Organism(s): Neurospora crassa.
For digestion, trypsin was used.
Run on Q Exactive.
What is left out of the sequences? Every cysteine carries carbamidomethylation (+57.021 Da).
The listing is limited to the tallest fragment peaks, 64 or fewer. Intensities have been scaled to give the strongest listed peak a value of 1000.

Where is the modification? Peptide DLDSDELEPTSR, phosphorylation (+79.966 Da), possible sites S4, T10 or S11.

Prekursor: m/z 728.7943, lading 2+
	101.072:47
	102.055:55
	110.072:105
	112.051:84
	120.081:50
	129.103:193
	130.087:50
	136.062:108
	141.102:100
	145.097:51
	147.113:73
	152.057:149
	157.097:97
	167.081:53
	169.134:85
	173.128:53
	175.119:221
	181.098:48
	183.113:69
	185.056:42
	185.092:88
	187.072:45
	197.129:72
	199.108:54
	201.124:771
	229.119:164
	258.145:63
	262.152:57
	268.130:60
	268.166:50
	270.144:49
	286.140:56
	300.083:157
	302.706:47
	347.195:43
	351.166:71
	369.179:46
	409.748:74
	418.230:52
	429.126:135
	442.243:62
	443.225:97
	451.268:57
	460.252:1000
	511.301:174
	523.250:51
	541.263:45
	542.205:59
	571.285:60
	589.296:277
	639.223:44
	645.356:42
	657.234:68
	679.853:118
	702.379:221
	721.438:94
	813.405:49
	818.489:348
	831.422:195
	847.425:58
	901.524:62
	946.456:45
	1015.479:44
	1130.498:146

Evidence: y4 at 460.252, y5 at 589.296 and y6 at 702.379. Fits S4. Does not fit T10. Modification at S4 explains y4 at 460.252, y5 at 589.296 and y6 at 702.379; modification at S11 does not. The modification is placed on S4, which gives DLDS[+79.9663]DELEPTSR.

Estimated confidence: 0.99
Marked peaks: 102.055 imm. E, 175.119 y1, 181.098 PT-H2O internal, 199.108 PT internal, 201.124 a2, 229.119 b2, 262.152 y2, 268.130 PTS-H2O internal, 286.140 PTS internal, 442.243 y4-H2O, 443.225 y4-NH3, 460.252 y4, 571.285 y5-H2O, 589.296 y5, 657.234 b6-H3PO4, 702.379 y6, 813.405 y7-H2O, 831.422 y7, 946.456 y8, 1015.479 y9-H3PO4, 1130.498 y10-H3PO4